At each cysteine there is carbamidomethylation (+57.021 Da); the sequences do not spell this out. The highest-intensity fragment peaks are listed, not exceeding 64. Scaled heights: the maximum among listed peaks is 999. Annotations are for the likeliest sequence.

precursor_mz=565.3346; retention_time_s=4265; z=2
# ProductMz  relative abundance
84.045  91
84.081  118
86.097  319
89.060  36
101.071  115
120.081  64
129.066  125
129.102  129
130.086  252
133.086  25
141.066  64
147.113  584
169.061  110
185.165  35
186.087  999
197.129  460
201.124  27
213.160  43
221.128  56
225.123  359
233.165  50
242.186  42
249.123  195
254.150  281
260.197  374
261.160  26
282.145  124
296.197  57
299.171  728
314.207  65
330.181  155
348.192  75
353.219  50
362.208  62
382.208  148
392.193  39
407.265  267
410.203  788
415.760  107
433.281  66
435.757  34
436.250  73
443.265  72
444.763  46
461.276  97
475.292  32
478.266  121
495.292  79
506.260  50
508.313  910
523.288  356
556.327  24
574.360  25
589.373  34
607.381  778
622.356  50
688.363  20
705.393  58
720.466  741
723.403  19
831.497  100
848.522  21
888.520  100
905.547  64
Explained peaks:
84.045 → a1
84.081 → imm. K-NH3
86.097 → imm. L/I
101.071 → imm. Q
120.081 → imm. F
129.102 → y1-H2O
130.086 → y1-NH3
147.113 → y1
185.165 → int(LV-CO)
186.087 → int(GQ)
197.129 → a2
201.124 → int(VT)
213.160 → int(LV)
221.128 → int(TF-CO)
225.123 → b2
233.165 → int(FI-CO)
242.186 → y2-H2O
249.123 → int(TF)
254.150 → a3
260.197 → y2
261.160 → int(FI)
282.145 → b3
296.197 → int(LVT-H2O)
299.171 → int(LGQ)
314.207 → int(LVT)
330.181 → int(VTF-H2O)
348.192 → int(VTF)
362.208 → int(TFI)
382.208 → a4
392.193 → b4-H2O
407.265 → y3
410.203 → b4
415.760 → y7-H2O++
444.763 → y8-NH3++
461.276 → int(LVTF)
495.292 → a5
506.260 → b5-NH3
508.313 → y4
523.288 → b5
556.327 → precursor-H2O++
589.373 → y5-H2O
607.381 → y5
622.356 → b6
705.393 → b7-H2O
720.466 → y6
723.403 → b7
831.497 → y7-NH3
848.522 → y7
888.520 → y8-NH3
905.547 → y8
Proposed peptide: (pyro)-QLGQLVTFIK (99%)
PTMs: cyclisation to pyroglutamate on the N-terminus
Formula: C54H88N12O14
Precursor mass error: +0.3 ppm
Share of listed intensity explained: 93%
Bonds covered: 8 of 9
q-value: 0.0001
Measured neutral mass: 1128.655 Da
Order not shown by the fragments: Q1-L2

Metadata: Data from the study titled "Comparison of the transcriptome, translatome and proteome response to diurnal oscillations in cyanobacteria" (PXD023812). This one is from Synechocystis sp. PCC 6803 substr. GT-I. Sample conditions: strain: PCC 6803 substrain GT-I; material: cells; medium: BG-11; setting: turbidostat photobioreactor, artificial day-night light regime, 7% CO2. Peptides were produced with trypsin as the protease. MS2 spectra: HCD, acquired on Q Exactive HF.